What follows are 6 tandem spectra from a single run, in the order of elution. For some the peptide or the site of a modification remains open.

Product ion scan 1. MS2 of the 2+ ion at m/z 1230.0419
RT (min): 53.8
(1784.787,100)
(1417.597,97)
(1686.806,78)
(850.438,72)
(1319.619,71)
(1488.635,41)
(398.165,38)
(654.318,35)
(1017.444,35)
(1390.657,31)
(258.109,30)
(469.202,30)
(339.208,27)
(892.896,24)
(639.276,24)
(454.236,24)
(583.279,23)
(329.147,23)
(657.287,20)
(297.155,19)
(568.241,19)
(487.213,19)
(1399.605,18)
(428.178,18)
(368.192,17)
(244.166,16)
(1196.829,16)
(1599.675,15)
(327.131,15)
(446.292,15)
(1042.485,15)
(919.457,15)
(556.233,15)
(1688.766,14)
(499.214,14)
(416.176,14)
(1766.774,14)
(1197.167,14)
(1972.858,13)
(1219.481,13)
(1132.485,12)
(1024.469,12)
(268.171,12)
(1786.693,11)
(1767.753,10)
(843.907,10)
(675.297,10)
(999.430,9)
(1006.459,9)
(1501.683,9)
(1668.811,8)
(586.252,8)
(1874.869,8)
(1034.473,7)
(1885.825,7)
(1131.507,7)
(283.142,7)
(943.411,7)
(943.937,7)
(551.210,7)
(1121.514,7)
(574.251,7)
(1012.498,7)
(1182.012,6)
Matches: {"DAAASASTPAQAPTSDS[Phospho]PVAEDASR[Label:13C(6)]": "firm"}
Bond coverage: 16 of 24; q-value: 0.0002; Protein's organism: Homo sapiens
Ions assigned: 258.109 [b3]; 268.171 [y2]; 297.155 [internal PAQ]; 329.147 [b4]; 339.208 [y3]; 368.192 [internal PAQA]; 398.165 [b5-H2O]; 416.176 [b5]; 454.236 [y4]; 469.202 [b6-H2O]; 487.213 [b6]; 556.233 [b7-H2O]; 574.251 [b7]; 583.279 [y5]; 654.318 [y6]; 657.287 [b8-H2O]; 675.297 [b8]; 843.907 [y17-H3PO4²⁺]; 850.438 [y8]; 892.896 [y17²⁺]; 919.457 [y9-H3PO4]; 943.411 [y18²⁺]; 999.430 [y9-H2O]; 1017.444 [y9]; 1024.469 [b12-H2O]; 1034.473 [y10-H3PO4]; 1042.485 [b12]; 1121.514 [b13-H2O]; 1219.481 [y11]; 1319.619 [y13-H3PO4]; 1390.657 [y14-H3PO4]; 1399.605 [y13-H2O]; 1417.597 [y13]; 1488.635 [y14]; 1599.675 [y15-NH3]; 1686.806 [y17-H3PO4]; 1766.774 [y17-H2O]; 1767.753 [y17-NH3]; 1784.787 [y17]; 1874.869 [y19-H3PO4]; 1885.825 [y18]; 1972.858 [y19]

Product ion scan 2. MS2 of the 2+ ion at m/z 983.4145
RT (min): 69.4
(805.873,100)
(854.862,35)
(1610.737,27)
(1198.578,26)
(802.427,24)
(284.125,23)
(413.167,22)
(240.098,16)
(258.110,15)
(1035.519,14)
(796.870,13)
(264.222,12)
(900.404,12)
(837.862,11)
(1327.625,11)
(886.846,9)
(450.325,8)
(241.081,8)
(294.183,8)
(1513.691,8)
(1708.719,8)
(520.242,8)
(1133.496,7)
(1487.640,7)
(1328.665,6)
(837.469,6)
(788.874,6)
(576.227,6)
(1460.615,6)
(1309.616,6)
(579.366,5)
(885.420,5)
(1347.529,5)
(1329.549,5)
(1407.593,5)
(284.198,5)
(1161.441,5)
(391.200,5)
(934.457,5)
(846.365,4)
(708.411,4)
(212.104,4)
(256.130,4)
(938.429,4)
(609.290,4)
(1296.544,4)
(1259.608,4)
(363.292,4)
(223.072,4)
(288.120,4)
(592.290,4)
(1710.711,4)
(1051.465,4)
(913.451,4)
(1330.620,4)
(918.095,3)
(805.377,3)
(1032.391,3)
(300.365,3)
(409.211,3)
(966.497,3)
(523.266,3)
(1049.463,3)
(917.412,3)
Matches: {"EQPGEEYS[Phospho]EEEESVLK[Label:2H(4)]": "firm"}
Bond coverage: 8 of 15; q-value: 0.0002; Protein's organism: Homo sapiens
Ions assigned: 240.098 [b2-H2O]; 241.081 [b2-NH3]; 258.110 [b2]; 264.222 [y2]; 284.125 [internal PGE]; 363.292 [y3]; 413.167 [internal PGEE]; 450.325 [y4]; 579.366 [y5]; 708.411 [y6]; 805.873 [y14-H3PO4²⁺]; 854.862 [y14²⁺]; 966.497 [y8]; 1035.519 [y9-H3PO4]; 1133.496 [y9]; 1198.578 [y10-H3PO4]; 1327.625 [y11-H3PO4]; 1407.593 [y11-H2O]; 1513.691 [y13-H3PO4]; 1610.737 [y14-H3PO4]; 1708.719 [y14]

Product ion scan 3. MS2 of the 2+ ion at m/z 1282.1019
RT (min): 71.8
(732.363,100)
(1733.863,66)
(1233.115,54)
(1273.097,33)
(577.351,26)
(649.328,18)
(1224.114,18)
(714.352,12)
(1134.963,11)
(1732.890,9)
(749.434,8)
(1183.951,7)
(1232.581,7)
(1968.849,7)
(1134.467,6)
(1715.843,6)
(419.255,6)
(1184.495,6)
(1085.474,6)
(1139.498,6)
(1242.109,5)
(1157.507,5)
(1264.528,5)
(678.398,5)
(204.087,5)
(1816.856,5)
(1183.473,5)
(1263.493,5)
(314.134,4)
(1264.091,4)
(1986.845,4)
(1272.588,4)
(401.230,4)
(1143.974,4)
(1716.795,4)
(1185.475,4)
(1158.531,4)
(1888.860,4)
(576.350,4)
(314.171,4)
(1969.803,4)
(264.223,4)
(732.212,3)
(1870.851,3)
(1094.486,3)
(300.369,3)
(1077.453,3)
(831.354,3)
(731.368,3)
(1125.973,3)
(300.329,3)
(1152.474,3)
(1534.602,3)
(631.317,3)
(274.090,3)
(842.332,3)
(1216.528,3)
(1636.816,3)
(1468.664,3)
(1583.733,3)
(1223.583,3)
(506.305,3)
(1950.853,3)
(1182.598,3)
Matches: {"EER[Label:13C(6)]IDT[Phospho]PPAC[Carbamidomethyl]TEESIATPSEIK[Label:2H(4)]": "good"}
Bond coverage: 7 of 21; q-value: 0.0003; Protein's organism: Homo sapiens
Ions assigned: 264.223 [y2]; 314.134 [internal PSE]; 577.351 [y5]; 631.317 [b5-H2O]; 649.328 [b5]; 678.398 [y6]; 732.363 [b6-H3PO4]; 749.434 [y7]; 842.332 [b14-H2O²⁺]; 1233.115 [prec-H3PO4²⁺]; 1273.097 [prec-H2O²⁺]; 1636.816 [y15]; 1715.843 [y16-H2O]; 1716.795 [b15-H3PO4]; 1733.863 [y16]; 1888.860 [b17-H3PO4]; 1968.849 [b17-H2O]; 1969.803 [b17-NH3]; 1986.845 [b17]

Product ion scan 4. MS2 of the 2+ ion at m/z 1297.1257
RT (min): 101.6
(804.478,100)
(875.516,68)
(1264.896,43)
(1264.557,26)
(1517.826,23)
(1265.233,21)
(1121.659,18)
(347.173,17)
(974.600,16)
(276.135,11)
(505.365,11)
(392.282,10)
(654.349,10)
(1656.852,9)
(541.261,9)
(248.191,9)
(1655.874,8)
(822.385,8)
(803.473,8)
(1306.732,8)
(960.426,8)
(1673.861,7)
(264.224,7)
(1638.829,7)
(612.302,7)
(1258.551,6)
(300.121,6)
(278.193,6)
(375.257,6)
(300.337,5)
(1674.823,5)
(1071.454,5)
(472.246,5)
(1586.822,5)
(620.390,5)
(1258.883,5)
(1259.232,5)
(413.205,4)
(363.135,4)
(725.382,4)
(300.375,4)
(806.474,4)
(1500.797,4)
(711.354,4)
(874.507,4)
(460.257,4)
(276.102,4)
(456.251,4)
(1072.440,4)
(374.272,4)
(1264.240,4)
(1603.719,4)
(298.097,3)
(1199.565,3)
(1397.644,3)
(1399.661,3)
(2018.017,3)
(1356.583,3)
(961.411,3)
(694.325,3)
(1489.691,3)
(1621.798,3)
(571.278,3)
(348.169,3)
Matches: {"FQALSM[Oxidation]QSS[Phospho]PNGQFVAPSDIQLK[Label:2H(4)]": "fair", "FQALSM[Oxidation]QS[Phospho]SPNGQFVAPSDIQLK[Label:2H(4)]": "speculative"}
Protein's organism: Homo sapiens
Ions assigned, assuming the first: 264.224 [y2]; 276.102 [internal M[Oxidation]Q]; 276.135 [b2]; 300.121 [internal PSD]; 347.173 [b3]; 363.135 [internal SM[Oxidation]Q]; 374.272 [y3-H2O]; 375.257 [y3-NH3]; 392.282 [y3]; 413.205 [internal PSDI]; 460.257 [b4]; 505.365 [y4]; 541.261 [internal PSDIQ]; 620.390 [y5]; 654.349 [internal PSDIQL]; 694.325 [b6]; 804.478 [y7]; 822.385 [b7]; 875.516 [y8]; 1121.659 [y10]; 1306.732 [y12]; 1500.797 [y14-NH3]; 1517.826 [y14]

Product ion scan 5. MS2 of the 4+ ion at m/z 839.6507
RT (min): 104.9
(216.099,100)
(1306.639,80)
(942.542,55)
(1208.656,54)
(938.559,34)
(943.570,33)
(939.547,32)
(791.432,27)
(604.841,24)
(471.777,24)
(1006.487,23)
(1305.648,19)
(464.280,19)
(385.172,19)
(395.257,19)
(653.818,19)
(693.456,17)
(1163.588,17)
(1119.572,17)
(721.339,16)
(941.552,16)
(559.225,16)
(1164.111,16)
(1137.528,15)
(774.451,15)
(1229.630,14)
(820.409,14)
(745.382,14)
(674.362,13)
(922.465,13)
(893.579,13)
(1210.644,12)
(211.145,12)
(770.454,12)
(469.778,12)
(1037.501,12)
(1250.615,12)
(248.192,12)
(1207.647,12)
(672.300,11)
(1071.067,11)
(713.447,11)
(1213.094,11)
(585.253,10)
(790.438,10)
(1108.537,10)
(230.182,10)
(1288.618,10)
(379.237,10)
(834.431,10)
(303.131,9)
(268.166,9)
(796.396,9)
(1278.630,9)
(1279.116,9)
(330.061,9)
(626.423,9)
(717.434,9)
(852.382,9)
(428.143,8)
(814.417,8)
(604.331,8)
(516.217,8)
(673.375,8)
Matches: {"SQSDDGPIMWVR[Label:13C(6)]PGEQM[Oxidation]IPTADMPK[Label:2H(4)]S[Phospho]PFK[Label:2H(4)]": "good"}
Bond coverage: 10 of 28; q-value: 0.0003; Protein's organism: Homo sapiens
Ions assigned: 211.145 [internal PI]; 216.099 [b2]; 230.182 [internal PK[Label:2H(4)]]; 268.166 [internal GPI]; 303.131 [b3]; 385.172 [internal PTAD]; 395.257 [y3]; 464.280 [y4-H3PO4]; 516.217 [internal PTADM]; 604.841 [y11-H3PO4²⁺]; 653.818 [y11²⁺]; 672.300 [internal PGEQM[Oxidation]I]; 693.456 [y6-H3PO4]; 791.432 [y6]; 922.465 [y7]; 1037.501 [y8]; 1108.537 [y9]; 1164.111 [y20-H3PO4²⁺]; 1208.656 [y11-H3PO4]; 1213.094 [y20²⁺]; 1229.630 [y21-H3PO4²⁺]; 1278.630 [y21²⁺]; 1288.618 [y11-H2O]; 1306.639 [y11]

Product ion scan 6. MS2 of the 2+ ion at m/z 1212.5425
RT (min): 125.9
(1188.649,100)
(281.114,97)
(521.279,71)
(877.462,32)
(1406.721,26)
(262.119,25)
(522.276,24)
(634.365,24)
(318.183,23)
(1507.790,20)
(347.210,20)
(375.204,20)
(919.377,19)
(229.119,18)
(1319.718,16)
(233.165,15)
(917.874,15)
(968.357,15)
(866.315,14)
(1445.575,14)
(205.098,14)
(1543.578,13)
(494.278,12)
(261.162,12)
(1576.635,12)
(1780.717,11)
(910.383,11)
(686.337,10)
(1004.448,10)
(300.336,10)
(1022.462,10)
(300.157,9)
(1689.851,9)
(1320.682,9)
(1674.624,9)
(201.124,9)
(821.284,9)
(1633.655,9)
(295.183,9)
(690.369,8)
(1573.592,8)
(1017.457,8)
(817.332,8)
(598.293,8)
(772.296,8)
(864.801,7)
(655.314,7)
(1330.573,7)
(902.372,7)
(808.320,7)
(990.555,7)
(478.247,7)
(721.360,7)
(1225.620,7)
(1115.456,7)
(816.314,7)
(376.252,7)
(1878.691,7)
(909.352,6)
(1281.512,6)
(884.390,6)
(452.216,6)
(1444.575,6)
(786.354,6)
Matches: {"GDLS[Phospho]PSS[Phospho]LTSMPTLGWLPENR[Label:13C(6)]": "tentative", "GDLS[Phospho]PS[Phospho]SLTSMPTLGWLPENR[Label:13C(6)]": "speculative"}
Protein's organism: Homo sapiens
Ions assigned, assuming the first: 295.183 [y2]; 452.216 [b5-H3PO4]; 521.279 [y4]; 634.365 [y5]; 877.462 [y7]; 990.555 [y8]; 1188.649 [y10]; 1406.721 [y12]; 1507.790 [y13]

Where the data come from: The sample was obtained from Homo sapiens. The proteins underwent trypsin digestion. Mass spectrometer: Q Exactive HF-X. Fragmentation method: HCD.